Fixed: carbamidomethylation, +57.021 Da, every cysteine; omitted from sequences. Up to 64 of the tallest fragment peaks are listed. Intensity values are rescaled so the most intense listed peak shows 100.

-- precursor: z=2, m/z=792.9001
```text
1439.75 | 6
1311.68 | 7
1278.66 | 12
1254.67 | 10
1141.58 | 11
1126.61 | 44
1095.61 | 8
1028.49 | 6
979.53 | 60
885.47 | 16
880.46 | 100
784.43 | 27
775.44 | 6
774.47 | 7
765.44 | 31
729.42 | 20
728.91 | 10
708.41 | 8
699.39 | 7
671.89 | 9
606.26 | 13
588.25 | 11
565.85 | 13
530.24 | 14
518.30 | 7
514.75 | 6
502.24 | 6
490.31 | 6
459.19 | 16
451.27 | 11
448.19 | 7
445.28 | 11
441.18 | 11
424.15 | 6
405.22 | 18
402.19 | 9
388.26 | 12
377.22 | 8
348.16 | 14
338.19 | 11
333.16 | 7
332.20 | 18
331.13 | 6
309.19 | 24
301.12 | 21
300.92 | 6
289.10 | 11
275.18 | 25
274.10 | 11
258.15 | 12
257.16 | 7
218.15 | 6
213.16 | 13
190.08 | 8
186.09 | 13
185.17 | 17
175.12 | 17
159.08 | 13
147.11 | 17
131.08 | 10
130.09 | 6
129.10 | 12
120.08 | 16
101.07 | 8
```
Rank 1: SADGQFVS[Formyl]GGSILYR
Match confidence: 90%
Molecular formula: C69H105N19O24
Theoretical neutral mass: 1583.7580 Da
Intensity explained: 52%
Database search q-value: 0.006
Organism: Brochothrix thermosphacta
Observed mass: 1583.786 Da
Order not shown by the fragments: S1-A2, G10-I12
Identified fragments: 101.07 -> immonium Q; 120.08 -> immonium F; 131.08 -> a2; 159.08 -> b2; 175.12 -> y1; 186.09 -> internal GQ; 258.15 -> internal GSI; 274.10 -> b3; 301.12 -> internal DGQ; 331.13 -> b4; 333.16 -> internal GQF; 338.19 -> y2; 441.18 -> b5-H2O; 448.19 -> internal DGQF; 451.27 -> y3; 459.19 -> b5; 588.25 -> b6-H2O; 606.26 -> b6; 708.41 -> y6; 765.44 -> y7; 880.46 -> y8; 979.53 -> y9; 1126.61 -> y10; 1254.67 -> y11; 1311.68 -> y12

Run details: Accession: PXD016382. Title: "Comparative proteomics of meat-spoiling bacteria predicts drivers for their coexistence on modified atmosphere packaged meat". Conditions of this sample: material: bacterial cells; medium: meat simulation medium; time: exponential growth phase. Proteins were cut into peptides with trypsin. Acquisition: HCD on Q Exactive HF-X.